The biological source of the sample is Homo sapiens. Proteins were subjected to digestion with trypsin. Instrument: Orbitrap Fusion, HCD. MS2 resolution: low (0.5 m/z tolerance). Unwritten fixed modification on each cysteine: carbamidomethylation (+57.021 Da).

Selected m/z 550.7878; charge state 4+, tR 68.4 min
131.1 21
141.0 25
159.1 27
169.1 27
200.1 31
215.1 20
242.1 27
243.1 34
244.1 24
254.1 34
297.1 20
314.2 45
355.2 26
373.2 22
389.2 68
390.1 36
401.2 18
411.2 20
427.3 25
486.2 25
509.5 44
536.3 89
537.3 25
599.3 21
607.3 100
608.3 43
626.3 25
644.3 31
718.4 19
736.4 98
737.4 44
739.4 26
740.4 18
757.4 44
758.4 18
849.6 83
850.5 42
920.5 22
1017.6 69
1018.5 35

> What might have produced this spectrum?
GTLEDQIIQANPALEAFGNAK (99%)

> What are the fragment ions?
- 131.1: a2
- 141.0: b2-H2O
- 159.1: b2
- 200.1: y2-H2O
- 254.1: b3-H2O
- 314.2: y3-H2O
- 389.2: y4
- 401.2: b4
- 509.5: y10++
- 536.3: y5
- 537.3: y5 isotope
- 607.3: y6
- 608.3: y6 isotope
- 626.3: b6-H2O
- 644.3: b6
- 718.4: y7-H2O
- 736.4: y7
- 737.4: y7 isotope
- 739.4: b7-H2O
- 757.4: b7
- 758.4: b7 isotope
- 849.6: y8
- 850.5: y8 isotope
- 920.5: y9
- 1017.6: y10
- 1018.5: y10 isotope

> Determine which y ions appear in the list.
y4, y5, y6, y7, y8, y9 and y10.